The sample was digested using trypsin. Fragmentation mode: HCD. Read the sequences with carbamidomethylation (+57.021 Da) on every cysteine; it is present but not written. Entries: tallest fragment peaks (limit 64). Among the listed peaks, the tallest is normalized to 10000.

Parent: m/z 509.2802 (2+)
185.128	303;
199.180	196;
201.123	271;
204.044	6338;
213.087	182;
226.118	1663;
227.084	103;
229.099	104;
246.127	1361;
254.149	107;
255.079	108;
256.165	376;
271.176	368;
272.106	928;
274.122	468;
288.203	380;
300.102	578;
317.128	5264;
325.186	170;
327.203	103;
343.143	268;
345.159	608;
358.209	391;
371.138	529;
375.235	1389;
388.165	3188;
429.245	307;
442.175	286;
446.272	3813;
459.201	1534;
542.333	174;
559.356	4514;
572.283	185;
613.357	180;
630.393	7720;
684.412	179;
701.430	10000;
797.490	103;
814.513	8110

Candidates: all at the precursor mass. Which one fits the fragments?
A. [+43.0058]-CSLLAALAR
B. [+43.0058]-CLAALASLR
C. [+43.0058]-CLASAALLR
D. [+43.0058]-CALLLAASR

B fits best. Looking at matched b and y ions, we get 2 for A, 12 for B, 7 for C and 4 for D.

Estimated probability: 0.99
Peak labels:
701.430 y7
814.513 y8
630.393 y6
204.044 b1
317.128 b2
559.356 y5
446.272 y4
388.165 b3
459.201 b4
375.235 y3
358.209 y3-NH3
288.203 y2
256.165 LAA internal
271.176 y2-NH3
429.245 y4-NH3
185.128 LA internal
201.123 SL internal
572.283 b5
542.333 y5-NH3
797.490 y8-NH3
327.203 AALA internal